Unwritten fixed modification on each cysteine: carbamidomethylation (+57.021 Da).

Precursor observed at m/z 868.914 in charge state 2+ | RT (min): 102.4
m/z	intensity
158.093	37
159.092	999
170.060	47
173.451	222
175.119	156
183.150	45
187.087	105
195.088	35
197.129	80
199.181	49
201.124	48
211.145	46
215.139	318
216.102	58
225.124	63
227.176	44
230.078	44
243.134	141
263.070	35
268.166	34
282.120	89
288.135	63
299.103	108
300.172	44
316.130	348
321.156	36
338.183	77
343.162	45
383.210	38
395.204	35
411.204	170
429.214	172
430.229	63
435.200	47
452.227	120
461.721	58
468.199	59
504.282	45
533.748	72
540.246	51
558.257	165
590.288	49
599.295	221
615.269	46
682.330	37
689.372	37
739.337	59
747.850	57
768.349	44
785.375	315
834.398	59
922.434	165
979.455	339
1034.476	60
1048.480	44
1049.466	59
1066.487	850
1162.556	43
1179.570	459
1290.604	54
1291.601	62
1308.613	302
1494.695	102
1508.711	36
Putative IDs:
- ELWEISGHWFNYR [very high, 99%]
Calculated mass: 1735.8107 Da
Intensity explained: 82%
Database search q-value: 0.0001
Source protein: Threonine--tRNA ligase (thrS, Q8RFS6)
Residues: 283-295
Residues the ladder does not order: E1-L2
Peaks accounted for: 158.093 y1-NH3; 159.092 Imm-W; 175.119 y1; 195.088 internal GH; 201.124 internal IS; 215.139 a2; 225.124 b2-H2O; 243.134 b2; 282.120 internal SGH; 288.135 internal WE-CO; 300.172 internal LW; 316.130 internal WE; 321.156 y2-NH3; 338.183 y2; 395.204 internal ISGH; 411.204 b3-H2O; 429.214 b3; 435.200 y3-NH3; 452.227 y3; 461.721 y6^2; 468.199 internal SGHW; 533.748 y8^2; 540.246 b4-H2O; 558.257 b4; 590.288 y9^2; 599.295 y4; 739.337 y11-NH3^2; 747.850 y11^2; 768.349 y5-NH3; 785.375 y5; 922.434 y6; 979.455 y7; 1048.480 y8-H2O; 1049.466 y8-NH3; 1066.487 y8; 1179.570 y9; 1290.604 y10-H2O; 1291.601 y10-H2O+i; 1308.613 y10; 1494.695 y11

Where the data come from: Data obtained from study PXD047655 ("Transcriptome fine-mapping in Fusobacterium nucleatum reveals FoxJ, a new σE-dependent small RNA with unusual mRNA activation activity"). Sample organism: Fusobacterium nucleatum subsp. nucleatum ATCC 23726. Proteins were proteolysed with trypsin. MS2 spectra: HCD, acquired on Orbitrap Fusion.